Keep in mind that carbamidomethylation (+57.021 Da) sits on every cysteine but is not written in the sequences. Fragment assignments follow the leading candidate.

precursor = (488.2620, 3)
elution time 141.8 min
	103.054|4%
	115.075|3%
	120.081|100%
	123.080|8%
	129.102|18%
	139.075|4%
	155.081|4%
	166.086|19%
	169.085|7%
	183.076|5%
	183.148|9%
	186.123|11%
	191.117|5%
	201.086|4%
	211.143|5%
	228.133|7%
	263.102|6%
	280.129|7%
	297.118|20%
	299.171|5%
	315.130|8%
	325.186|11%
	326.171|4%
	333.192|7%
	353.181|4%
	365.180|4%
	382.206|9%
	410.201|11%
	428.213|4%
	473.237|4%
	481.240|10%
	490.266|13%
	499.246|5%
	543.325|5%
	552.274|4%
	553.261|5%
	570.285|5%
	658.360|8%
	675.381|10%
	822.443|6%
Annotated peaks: y1 +F at 166.086, y2 +N at 280.129, y4 +PI at 490.266, y6 +GK at 675.381, y7 +F at 822.443, b2 +EA at 201.086, b3 +N at 315.130, b4 +L at 428.213, b5 +A at 499.246, b6 +A at 570.285, y2-NH3 at 263.102, y4-NH3 at 473.237, y6-NH3 at 658.360, b2-H2O at 183.076, b3-H2O at 297.118, b4-H2O at 410.201, b5-H2O at 481.240, b6-H2O at 552.274, b6-NH3 at 553.261, int PI-CO at 183.148, int GK at 186.123, int PI at 211.143, int NL at 228.133, int ANL at 299.171, int PIN at 325.186, int FGK at 333.192, imm F at 120.081
Leading candidate: EANLAAAFGKPINF, probability 99%
PTMs: none
Calculated monoisotopic mass: 1461.7616 Da
Error: +1.7 ppm
Cleavages seen: 10 of 13
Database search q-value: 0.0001
Protein: Dihydrolipoyl dehydrogenase, mitochondrial (Dld, O08749)
Residues: 496-509
Observed mass: 1461.764 Da
Stretches of unproven order: E1-A2, G9-K10, P11-I12

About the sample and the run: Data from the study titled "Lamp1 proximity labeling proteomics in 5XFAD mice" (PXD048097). Sample organism: Mus musculus. The digesting enzyme was trypsin. Spectra were acquired by HCD fragmentation; the instrument was Q Exactive.